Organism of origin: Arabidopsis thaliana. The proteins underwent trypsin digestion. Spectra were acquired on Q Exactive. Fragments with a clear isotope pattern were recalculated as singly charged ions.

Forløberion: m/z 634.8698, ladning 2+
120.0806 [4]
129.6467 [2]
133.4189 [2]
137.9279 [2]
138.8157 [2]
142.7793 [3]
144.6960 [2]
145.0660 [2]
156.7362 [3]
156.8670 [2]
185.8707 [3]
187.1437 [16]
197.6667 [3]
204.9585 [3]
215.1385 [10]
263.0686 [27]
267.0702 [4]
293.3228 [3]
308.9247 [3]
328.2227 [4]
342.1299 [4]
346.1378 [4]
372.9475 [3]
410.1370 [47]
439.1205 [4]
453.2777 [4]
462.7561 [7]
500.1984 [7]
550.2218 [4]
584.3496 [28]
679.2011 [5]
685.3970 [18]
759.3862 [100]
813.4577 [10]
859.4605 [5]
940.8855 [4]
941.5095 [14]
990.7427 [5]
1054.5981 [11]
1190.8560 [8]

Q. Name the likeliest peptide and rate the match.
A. TILQQTPLQAR (99%)

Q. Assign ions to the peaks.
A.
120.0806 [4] ?
129.6467 [2] ?
133.4189 [2] ?
137.9279 [2] ?
138.8157 [2] ?
142.7793 [3] ?
144.6960 [2] ?
145.0660 [2] ?
156.7362 [3] ?
156.8670 [2] ?
185.8707 [3] ?
187.1437 [16] a2
197.6667 [3] ?
204.9585 [3] ?
215.1385 [10] b2
263.0686 [27] ?
267.0702 [4] ?
293.3228 [3] ?
308.9247 [3] ?
328.2227 [4] b3
342.1299 [4] ?
346.1378 [4] ?
372.9475 [3] ?
410.1370 [47] ?
439.1205 [4] ?
453.2777 [4] ?
462.7561 [7] ?
500.1984 [7] ?
550.2218 [4] ?
584.3496 [28] ?
679.2011 [5] ?
685.3970 [18] ?
759.3862 [100] ?
813.4577 [10] y7
859.4605 [5] ?
940.8855 [4] ?
941.5095 [14] y8
990.7427 [5] ?
1054.5981 [11] y9
1190.8560 [8] ?

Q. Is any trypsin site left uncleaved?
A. Missed cleavages: none.

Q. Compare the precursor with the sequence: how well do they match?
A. The calculated m/z comes out at 634.8697, for an error of +0.2 ppm.

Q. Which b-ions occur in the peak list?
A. b2 and b3.

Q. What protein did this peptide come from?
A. Protein RBL (RBL, Q5E915), residues 105 to 115; it is shared, with other genes numbering 3.